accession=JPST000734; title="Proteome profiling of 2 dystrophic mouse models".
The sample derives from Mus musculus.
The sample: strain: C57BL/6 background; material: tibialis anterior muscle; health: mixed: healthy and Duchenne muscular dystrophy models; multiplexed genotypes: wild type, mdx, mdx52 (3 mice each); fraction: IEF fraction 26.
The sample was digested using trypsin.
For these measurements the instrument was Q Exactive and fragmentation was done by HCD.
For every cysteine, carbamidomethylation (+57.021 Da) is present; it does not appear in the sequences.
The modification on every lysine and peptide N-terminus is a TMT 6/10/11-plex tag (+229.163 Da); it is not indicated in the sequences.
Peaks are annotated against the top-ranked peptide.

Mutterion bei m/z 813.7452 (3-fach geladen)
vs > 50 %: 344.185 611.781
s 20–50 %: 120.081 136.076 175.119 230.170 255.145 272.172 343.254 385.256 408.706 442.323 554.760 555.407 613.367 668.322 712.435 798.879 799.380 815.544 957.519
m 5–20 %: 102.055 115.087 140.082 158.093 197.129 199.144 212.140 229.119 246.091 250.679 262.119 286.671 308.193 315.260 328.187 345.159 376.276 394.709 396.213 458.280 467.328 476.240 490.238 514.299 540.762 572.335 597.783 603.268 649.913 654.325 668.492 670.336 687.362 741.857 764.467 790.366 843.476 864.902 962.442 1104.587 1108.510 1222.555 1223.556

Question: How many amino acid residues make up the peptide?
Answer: Number of residues: 18.

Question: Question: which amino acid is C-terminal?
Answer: That is arginine (R).

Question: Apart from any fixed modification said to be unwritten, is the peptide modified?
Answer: Yes. On the peptide: deamidation on N3.

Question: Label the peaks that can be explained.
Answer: 175.119 y1, 272.172 y2, 385.256 y3, 514.299 y4, 613.367 y5, 712.435 y6, 843.476 y7, 957.519 y8, 1104.587 y9, 572.335 b3, 286.671 b3^2, 687.362 b4, 344.185 b4^2, 408.706 b5^2, 490.238 b6^2, 1108.510 b7, 554.760 b7^2, 1222.555 b8, 611.781 b8^2, 668.322 b9^2, 741.857 b10^2, 798.879 b11^2, 158.093 y1-17, 255.145 y2-17, 670.336 b4-17, 799.380 b5-17, 962.442 b6-17, 603.268 b8-17^2, 790.366 b11-17^2, 199.144 VV internal, 229.119 VE internal, 246.091 NM internal, 262.119 FN internal, 328.187 VVE internal, 345.159 NMV internal, 102.055 E immonium, 120.081 F immonium, 136.076 Y immonium, 230.170 whole tag, 1223.556 b8 iso1

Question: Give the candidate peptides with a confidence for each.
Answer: ARN(+0.98)DEYENLFNMVVEIPR
Confidence: very high

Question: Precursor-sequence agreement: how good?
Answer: Taking 813.7440 as the calculated m/z, the error equals +1.4 ppm.

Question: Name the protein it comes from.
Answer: Inorganic pyrophosphatase 2, mitochondrial (Ppa2, Q91VM9), residues 78 to 95.

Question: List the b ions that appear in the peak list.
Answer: b3, b4, b5, b6, b7, b8, b9, b10 and b11.